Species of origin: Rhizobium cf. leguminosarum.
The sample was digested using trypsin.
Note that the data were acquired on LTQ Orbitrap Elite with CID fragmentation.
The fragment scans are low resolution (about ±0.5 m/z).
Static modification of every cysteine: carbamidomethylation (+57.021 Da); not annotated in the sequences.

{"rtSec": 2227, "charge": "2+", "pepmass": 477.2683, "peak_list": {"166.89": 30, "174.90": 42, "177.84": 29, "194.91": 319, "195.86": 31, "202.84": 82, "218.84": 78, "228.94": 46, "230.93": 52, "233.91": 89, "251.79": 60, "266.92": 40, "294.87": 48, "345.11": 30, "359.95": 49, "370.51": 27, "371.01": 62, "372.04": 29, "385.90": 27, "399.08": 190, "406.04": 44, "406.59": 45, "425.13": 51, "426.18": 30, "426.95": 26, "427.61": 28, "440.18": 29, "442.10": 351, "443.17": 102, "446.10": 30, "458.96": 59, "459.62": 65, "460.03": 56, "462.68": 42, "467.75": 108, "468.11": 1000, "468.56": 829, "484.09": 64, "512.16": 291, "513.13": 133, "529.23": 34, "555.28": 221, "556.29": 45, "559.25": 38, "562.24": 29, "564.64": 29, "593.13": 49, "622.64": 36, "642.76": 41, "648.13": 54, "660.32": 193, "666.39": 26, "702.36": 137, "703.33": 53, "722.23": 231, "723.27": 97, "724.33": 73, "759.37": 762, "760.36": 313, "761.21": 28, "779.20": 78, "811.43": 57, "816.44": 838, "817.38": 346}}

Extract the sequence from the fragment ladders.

Precursor m/z 477.2683 at 2+ works out to 952.522 Da neutral mass.

y ladder (C-terminus first), start = water + proton (19.018):
y 345.11: +326.09 = a gap consistent with Y + Y
y 442.10: +96.99 = P
y 555.28: +113.18 = L/I
y 702.36: +147.08 = F
y 759.37: +57.01 = G
y 816.44: +57.07 = G
The last y ion falls 137.09 short of MH+, which corresponds to H

b ladder, read from the N-terminal end, beginning with a proton (1.007):
b2 194.91: +193.90 = possibly G + H, or P + P (order not shown)
b4 399.08: +204.17 = possibly F + G, or G + M(+15.99) (order not shown)
b5 512.16: +113.08 = L/I
b7 666.39: +154.23 = possibly G + P (order not shown)
Interval from the last b ion to the full peptide (MH+ less H2O): 269.13 = possibly L/I + R (order not shown)

Between the cleavages of b 666.39 and y 345.11, by the precursor mass: 56.96 = G

Result: HGGFLPG[269.13], incomplete where a mass is shown. Leu and Ile weigh the same, so both are written L.

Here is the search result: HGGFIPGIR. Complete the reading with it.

IR weighs 269.185, for the gap of 269.13.
Its calculated mass is 952.524 Da, and the precursor gives 952.522.

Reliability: 0.99
Interpreted peaks: 194.91 = b2 | 233.91 = b3-H2O | 345.11 = y3 | 399.08 = b4 | 425.13 = y4-NH3 | 442.10 = y4 | 443.17 = y4+i | 468.11 = precursor-H2O^2 | 512.16 = b5 | 513.13 = b5+i | 555.28 = y5 | 556.29 = y5+i | 666.39 = b7 | 702.36 = y6 | 703.33 = y6+i | 759.37 = y7 | 760.36 = y7+i | 816.44 = y8 | 817.38 = y8+i